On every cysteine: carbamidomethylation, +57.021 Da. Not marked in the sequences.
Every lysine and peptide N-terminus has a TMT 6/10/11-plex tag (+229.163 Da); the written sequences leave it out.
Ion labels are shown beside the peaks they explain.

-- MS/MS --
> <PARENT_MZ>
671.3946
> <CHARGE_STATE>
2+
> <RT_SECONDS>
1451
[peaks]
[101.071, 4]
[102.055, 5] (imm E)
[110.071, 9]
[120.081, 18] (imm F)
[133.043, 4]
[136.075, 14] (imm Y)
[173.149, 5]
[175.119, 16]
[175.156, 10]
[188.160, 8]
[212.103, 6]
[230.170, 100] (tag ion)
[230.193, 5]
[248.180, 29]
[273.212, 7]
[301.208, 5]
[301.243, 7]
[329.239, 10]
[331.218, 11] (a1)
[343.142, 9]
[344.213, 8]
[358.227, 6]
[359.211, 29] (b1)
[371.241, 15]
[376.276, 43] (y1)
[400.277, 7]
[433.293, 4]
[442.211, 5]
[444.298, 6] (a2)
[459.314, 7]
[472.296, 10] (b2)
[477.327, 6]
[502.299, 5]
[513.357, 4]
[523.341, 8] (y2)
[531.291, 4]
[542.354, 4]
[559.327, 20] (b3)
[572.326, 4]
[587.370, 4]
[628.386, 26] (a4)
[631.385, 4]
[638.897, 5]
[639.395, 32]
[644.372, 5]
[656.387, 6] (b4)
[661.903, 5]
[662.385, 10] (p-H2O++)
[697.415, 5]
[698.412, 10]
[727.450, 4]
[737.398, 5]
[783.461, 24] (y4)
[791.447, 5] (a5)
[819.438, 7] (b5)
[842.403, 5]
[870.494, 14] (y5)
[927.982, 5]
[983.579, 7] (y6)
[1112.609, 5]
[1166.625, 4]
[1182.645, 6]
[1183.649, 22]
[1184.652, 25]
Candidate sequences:
- EISPYFK: 0.98
Modifications: only the fixed ones
Elemental formula: C59[13C]8H102N10[15N]2O16
Error: +0.0 ppm
Intensity explained: 50%
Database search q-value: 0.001
Protein match: Alpha-1-syntrophin (SNTA1, A0A8V0ZGJ3)
Protein positions: 155-161
Species: Gallus gallus
Precursor neutral mass: 1340.775 Da
Order not shown by the fragments: none

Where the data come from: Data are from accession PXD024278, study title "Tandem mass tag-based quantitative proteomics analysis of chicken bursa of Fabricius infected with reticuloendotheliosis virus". The biological source of the sample is Gallus gallus. Peptides were generated by digestion with trypsin. Acquisition details: instrument Q Exactive Plus, fragmentation HCD.